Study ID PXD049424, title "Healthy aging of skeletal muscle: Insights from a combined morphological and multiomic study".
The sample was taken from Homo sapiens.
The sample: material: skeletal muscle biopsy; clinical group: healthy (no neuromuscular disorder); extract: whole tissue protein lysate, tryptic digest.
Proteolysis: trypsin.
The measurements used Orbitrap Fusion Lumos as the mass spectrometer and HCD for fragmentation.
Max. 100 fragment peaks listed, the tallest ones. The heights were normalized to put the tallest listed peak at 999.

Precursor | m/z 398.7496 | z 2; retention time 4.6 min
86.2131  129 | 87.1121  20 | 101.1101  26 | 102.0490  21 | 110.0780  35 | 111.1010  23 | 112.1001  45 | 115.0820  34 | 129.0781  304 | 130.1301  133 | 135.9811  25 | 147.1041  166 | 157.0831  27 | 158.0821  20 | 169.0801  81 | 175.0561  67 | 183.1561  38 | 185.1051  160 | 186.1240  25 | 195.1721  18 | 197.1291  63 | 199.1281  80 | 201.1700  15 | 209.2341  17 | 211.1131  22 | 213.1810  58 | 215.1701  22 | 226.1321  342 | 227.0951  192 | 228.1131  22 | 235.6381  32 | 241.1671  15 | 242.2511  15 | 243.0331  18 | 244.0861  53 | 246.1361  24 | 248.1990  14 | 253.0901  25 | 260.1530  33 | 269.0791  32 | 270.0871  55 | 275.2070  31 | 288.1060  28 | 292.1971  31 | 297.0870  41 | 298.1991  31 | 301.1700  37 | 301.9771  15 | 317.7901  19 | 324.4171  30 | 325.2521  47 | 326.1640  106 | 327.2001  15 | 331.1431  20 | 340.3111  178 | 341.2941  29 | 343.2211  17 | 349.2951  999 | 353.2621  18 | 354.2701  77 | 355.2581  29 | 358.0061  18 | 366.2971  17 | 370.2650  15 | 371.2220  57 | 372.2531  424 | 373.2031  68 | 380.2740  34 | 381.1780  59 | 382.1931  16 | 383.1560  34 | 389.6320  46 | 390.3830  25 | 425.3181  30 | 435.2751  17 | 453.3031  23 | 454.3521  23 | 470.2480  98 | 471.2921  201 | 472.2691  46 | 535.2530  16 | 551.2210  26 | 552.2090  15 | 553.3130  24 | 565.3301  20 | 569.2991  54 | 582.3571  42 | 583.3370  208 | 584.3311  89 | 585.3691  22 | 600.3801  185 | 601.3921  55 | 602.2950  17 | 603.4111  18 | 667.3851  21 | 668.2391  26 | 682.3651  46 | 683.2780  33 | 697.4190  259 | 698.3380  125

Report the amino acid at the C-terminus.
Lysine, symbol K.

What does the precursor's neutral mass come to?
795.485 Da [(m/z − 1.00728) × 2].

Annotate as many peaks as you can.
y(2) at 275.2070, y(3) at 372.2531, y(5) at 600.3801, y(6) at 697.4190, b(2) at 197.1291, b(3) at 326.1640, y(5)-H2O at 582.3571, y(5)-NH3 at 583.3370, y(5)-NH3 iso1 at 584.3311, y(5) iso1 at 601.3921

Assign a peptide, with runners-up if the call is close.
VPEVPKK
Conf.: 0.95

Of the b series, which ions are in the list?
b2 and b3.

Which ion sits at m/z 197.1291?
Identity of m/z 197.1291: b(2) - the first 2 residues (VP), charge 1+.

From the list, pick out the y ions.
y2, y3, y5 and y6.